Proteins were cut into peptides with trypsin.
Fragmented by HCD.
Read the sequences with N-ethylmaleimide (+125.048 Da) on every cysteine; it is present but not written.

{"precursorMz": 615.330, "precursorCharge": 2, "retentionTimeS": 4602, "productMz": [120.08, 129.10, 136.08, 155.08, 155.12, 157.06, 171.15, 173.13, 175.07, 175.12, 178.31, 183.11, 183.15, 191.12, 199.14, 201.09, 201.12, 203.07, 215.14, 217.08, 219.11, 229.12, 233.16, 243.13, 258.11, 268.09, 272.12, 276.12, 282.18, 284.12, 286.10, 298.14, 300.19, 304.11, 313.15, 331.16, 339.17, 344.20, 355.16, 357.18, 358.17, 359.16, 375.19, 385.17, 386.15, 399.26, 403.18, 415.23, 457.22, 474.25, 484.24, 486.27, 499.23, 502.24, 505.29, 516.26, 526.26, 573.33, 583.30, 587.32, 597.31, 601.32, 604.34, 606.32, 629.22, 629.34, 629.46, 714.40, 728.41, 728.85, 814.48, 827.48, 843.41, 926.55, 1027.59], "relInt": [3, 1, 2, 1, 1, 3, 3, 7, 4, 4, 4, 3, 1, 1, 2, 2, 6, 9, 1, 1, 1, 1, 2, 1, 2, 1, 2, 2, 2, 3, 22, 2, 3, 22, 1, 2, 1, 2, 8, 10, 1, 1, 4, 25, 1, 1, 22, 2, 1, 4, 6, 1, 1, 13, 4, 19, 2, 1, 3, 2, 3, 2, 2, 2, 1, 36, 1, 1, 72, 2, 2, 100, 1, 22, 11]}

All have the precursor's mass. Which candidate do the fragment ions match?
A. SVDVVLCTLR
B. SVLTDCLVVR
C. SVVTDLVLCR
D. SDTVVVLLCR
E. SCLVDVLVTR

D. b and y ions matched to peaks: 2 for A, 4 for B, 7 for C, 13 for D and 1 for E.

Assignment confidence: near certain, 99%
Identified fragments: 827.48 is b8, 728.41 is y5, 629.34 is y4, 385.17 is b4-H2O, 304.11 is b3, 403.18 is b4, 286.10 is b3-H2O, 926.55 is y7, 516.26 is y3, 502.24 is b5, 1027.59 is y8, 203.07 is b2, 173.13 is int TV-CO, 201.12 is int TV, 484.24 is b5-H2O, 175.12 is y1, 175.07 is a2, 375.19 is a4, 505.29 is y8-H2O(2+), 300.19 is int TVV, 583.30 is b6-H2O, 183.11 is int TV-H2O, 171.15 is int VV-CO, 601.32 is b6, 606.32 is precursor-H2O(2+), 282.18 is int TVV-H2O, 199.14 is int VV, 276.12 is a3, 714.40 is b7, 499.23 is y3-NH3, 217.08 is int DT, 399.26 is int TVVV, 386.15 is y2-NH3